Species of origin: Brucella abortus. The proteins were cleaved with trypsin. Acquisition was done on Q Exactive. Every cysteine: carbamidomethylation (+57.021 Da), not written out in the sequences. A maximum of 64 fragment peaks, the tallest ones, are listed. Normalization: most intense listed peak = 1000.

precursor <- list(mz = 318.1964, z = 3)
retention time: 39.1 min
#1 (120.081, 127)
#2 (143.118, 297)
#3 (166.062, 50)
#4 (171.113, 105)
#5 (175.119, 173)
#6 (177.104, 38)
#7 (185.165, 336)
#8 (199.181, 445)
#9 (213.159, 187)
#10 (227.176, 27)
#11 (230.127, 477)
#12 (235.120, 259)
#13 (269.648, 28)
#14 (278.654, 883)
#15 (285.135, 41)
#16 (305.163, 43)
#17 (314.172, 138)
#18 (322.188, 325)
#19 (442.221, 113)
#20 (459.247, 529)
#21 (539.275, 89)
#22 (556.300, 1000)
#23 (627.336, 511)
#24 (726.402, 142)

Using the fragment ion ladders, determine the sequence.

The uncharged mass of the precursor at m/z 318.1964 (3+) is 951.567 Da.

Beginning at water plus a proton (19.018), read the y ions from the C-terminus:
y1 175.119: +156.101 = R
y2 322.188: +147.069 = F
y3 459.247: +137.059 = H
y4 556.300: +97.053 = P
y5 627.336: +71.036 = A
y6 726.402: +99.066 = V
MH+ - last y ion: 226.17 = possibly L/I + L/I

Together the steps give [gap 226.17]VAPHFR, with each open stretch written as its mass.

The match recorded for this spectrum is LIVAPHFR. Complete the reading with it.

Gap 226.17 -> LI (226.168)
The whole peptide comes to 951.565 Da, against 951.567 measured.

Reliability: 99%
Peak assignments: 556.300 y(4), 278.654 y(4)++, 459.247 y(3), 627.336 y(5), 230.127 y(3)++, 199.181 a(2), 185.165 int IV-CO, 322.188 y(2), 143.118 int VA-CO, 235.120 int PH, 213.159 int IV, 175.119 y(1), 726.402 y(6), 314.172 y(5)++, 120.081 immonium F, 442.221 y(3)-NH3, 171.113 int VA, 539.275 y(4)-NH3, 305.163 y(2)-NH3, 285.135 int HF, 227.176 b(2)